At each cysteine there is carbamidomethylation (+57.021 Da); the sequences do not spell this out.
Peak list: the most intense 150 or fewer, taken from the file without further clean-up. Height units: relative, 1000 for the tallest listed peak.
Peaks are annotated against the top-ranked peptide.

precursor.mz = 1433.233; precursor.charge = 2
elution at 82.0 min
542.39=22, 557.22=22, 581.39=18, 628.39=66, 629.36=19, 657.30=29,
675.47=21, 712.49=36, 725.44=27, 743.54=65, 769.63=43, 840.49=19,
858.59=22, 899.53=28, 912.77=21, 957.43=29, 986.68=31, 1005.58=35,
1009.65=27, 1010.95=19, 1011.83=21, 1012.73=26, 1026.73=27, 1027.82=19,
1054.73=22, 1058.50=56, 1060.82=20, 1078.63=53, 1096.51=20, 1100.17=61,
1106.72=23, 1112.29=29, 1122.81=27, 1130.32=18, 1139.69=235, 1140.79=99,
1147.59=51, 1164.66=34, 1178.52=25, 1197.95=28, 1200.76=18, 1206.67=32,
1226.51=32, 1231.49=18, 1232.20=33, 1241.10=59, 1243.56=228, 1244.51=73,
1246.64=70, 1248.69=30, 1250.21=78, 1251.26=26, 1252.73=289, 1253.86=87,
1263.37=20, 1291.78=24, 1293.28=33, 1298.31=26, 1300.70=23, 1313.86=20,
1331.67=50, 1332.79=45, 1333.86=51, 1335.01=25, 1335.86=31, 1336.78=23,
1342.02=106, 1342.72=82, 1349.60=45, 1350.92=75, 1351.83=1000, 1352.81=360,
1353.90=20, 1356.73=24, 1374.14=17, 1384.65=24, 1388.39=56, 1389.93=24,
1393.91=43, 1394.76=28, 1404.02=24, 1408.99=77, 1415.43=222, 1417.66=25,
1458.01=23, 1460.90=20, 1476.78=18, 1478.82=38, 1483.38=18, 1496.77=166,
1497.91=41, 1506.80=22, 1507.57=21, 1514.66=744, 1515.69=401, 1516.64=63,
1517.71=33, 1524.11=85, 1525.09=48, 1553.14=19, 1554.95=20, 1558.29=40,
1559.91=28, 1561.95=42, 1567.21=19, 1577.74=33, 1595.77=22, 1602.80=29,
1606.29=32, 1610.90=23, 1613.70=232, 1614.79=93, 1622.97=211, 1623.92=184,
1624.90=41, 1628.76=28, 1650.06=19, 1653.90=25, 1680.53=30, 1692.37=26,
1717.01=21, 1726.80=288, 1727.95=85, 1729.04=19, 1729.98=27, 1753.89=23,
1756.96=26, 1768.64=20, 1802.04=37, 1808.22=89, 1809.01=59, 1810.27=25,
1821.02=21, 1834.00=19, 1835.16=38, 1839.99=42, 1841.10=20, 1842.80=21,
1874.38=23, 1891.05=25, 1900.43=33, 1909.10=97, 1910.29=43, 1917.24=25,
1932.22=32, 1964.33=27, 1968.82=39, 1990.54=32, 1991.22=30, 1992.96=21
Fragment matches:
* 1351.83 = b12
* 1514.66 = y14
* 1515.69 = y14 M+1
* 1352.81 = b12 M+1
* 1252.73 = b11
* 1726.80 = y16
* 1139.69 = b10
* 1613.70 = y15
* 1243.56 = y11
* 1622.97 = b15
* 1623.92 = b15 M+1
* 1496.77 = y14-H2O
* 1140.79 = b10 M+1
* 1909.10 = b18
* 1614.79 = y15 M+1
* 1808.22 = b17
* 1253.86 = b11 M+1
* 1727.95 = y16 M+1
* 1342.72 = y12
* 1408.99 = b13
* 1244.51 = y11 M+1
* 628.39 = y5
* 1058.50 = y9
* 1333.86 = b12-H2O
* 1910.29 = b18 M+1
* 1839.99 = y17
* 1497.91 = y14-H2O M+1
* 712.49 = b6
* 1991.22 = b19-NH3
* 957.43 = y8
* 1026.73 = b9
* 1009.65 = b9-NH3
* 1891.05 = b18-H2O
* 1335.01 = b12-H2O M+1
* 1506.80 = b14-NH3
* 1595.77 = y15-H2O
* 1841.10 = y17 M+1
* 1027.82 = b9 M+1
* 629.36 = y5 M+1
Candidate sequences:
- NIILEEGKEILVGDVGQTVDDPYTTF (99%)
PTMs: none | Calculated mass: 2864.4331 Da | Bonds covered: 11 of 25 | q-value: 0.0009 | Protein's organism: Mus musculus | Measured neutral mass: 2864.451 Da | Cleavage: one end was not made by the enzyme

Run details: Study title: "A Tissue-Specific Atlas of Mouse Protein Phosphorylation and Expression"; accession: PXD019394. The biological source of the sample is Mus musculus. Sample conditions: run type: fraction series; material: brain; extract: whole proteome, in-gel tryptic digest; fraction: 11. The protease here was trypsin. The peptide ions were fragmented by CID; the mass spectrometer was LTQ Orbitrap. Expect fragment mass errors of up to 0.5 m/z.